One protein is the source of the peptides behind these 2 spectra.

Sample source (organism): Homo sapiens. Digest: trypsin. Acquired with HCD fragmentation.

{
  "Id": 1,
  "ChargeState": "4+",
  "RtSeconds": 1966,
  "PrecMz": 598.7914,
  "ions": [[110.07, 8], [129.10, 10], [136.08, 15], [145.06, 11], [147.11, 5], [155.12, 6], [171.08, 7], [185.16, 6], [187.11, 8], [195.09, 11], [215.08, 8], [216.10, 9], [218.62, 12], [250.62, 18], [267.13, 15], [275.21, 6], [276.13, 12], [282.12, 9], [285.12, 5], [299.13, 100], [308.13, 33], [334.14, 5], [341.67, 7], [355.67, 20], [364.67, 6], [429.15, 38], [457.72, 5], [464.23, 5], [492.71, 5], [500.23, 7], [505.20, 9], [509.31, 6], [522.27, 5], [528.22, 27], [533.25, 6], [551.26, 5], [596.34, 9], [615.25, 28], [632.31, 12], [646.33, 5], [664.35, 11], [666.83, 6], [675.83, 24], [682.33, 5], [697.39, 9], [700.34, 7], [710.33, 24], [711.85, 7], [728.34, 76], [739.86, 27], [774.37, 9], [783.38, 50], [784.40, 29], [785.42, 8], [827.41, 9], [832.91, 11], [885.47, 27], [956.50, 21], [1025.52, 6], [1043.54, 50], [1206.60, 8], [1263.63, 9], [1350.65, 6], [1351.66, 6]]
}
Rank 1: HGSM[Oxidation]VSLVSGASGYSATSTSSFKK
Certainty: almost certain
Also possible: none in contention
Interpreted peaks:
mz,ion
110.07,immonium H
129.10,y1-H2O
136.08,immonium Y
145.06,internal GS
147.11,y1
187.11,internal VS
195.09,b2
215.08,b4(2+)
216.10,internal SGA
275.21,y2
282.12,b3
299.13,b6-H2O(2+)
308.13,b6(2+)
334.14,internal SM[Oxidation]V
355.67,b7-H2O(2+)
364.67,b7(2+)
429.15,b4
457.72,b9(2+)
464.23,b5-CH4SO
500.23,a5
509.31,y4
522.27,y10(2+)
528.22,b5
551.26,b6-CH4SO
596.34,y5
615.25,b6
632.31,y12(2+)
664.35,b7-CH4SO
666.83,y13-H2O(2+)
675.83,y13(2+)
697.39,y6
700.34,a7
710.33,b7-H2O
728.34,b7
739.86,y15(2+)
774.37,y16-H2O(2+)
783.38,y16(2+)
827.41,b8
832.91,y17(2+)
885.47,y8
956.50,y9
1025.52,y10-H2O
1043.54,y10
1206.60,y11
1263.63,y12
1350.65,y13
1351.66,y13+i

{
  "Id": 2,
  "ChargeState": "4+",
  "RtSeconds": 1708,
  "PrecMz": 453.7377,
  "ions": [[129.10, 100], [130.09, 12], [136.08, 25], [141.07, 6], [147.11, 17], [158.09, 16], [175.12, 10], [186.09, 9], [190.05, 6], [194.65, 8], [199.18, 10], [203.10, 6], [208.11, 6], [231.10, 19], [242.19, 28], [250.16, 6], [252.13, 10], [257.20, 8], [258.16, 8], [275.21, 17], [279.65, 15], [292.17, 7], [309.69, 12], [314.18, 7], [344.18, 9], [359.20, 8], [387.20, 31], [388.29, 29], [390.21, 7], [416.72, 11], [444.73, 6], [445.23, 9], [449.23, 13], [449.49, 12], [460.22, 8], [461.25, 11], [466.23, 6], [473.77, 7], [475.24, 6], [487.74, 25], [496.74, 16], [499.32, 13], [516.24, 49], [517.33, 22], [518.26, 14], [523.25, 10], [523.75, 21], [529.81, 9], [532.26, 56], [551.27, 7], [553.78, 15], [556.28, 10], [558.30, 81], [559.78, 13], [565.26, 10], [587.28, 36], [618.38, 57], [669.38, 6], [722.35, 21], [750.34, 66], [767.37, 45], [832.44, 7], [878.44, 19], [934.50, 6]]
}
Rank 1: RTEEAYKNAMTELKK
Certainty: almost certain
Also possible: none in contention
Interpreted peaks:
mz,ion
129.10,y1-H2O
130.09,y1-NH3
136.08,immonium Y
147.11,y1
158.09,internal NA-CO
186.09,internal NA
194.65,y3(2+)
203.10,internal TE-CO
231.10,internal TE
242.19,internal LK
250.16,y4-H2O(2+)
257.20,y2-H2O
258.16,b2
275.21,y2
292.17,internal YK
309.69,y5(2+)
314.18,internal KNA
344.18,internal TEL
359.20,a3
387.20,b3
388.29,y3
449.23,precursor-H2O(4+)
449.49,precursor-NH3(4+)
487.74,b8-H2O(2+)
496.74,b8(2+)
499.32,y4-H2O
516.24,b4
517.33,y4
523.25,b9-H2O(2+)
523.75,b9-NH3(2+)
532.26,b9(2+)
587.28,b5
618.38,y5
722.35,a6
750.34,b6
878.44,b7
934.50,y8

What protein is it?
Ceramide transfer protein (CERT1, Q9Y5P4).

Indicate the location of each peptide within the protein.
HGSMVSLVSGASGYSATSTSSFKK (130-153), RTEEAYKNAMTELKK (286-300).

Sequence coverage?
Sequence coverage: 39/624 residues, 6%.